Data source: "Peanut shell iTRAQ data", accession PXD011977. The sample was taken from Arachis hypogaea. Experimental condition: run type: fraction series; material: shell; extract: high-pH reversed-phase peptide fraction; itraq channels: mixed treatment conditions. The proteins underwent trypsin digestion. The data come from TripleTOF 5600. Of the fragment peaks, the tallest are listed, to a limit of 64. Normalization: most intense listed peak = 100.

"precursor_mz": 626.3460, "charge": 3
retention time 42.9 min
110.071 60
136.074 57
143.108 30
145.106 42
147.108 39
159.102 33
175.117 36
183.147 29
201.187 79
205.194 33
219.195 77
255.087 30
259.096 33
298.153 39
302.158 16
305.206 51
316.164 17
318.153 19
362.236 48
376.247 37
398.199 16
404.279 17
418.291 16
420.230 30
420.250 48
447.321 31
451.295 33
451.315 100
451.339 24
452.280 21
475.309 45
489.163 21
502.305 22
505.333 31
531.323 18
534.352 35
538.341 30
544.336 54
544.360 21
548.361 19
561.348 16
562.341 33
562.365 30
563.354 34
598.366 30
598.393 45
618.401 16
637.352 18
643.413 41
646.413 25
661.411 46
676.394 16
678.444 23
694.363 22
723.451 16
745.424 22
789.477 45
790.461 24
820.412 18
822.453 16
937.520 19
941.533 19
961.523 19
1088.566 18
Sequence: [iTRAQ8plex]-GLSVQFDDLFK[iTRAQ8plex], 0.99
Formula: C73[13C]14H137N19[15N]2O24
Calculated mass: 1876.0556 Da
Measured neutral mass: 1876.016 Da
Annotated peaks: y1 451.315; b3-H2O 544.336; b1 362.236; b4 661.411; b2 475.309; y2 598.393; b5 789.477; b4-H2O 643.413; a3 534.352; b3 562.341; a2 447.321; y5 941.533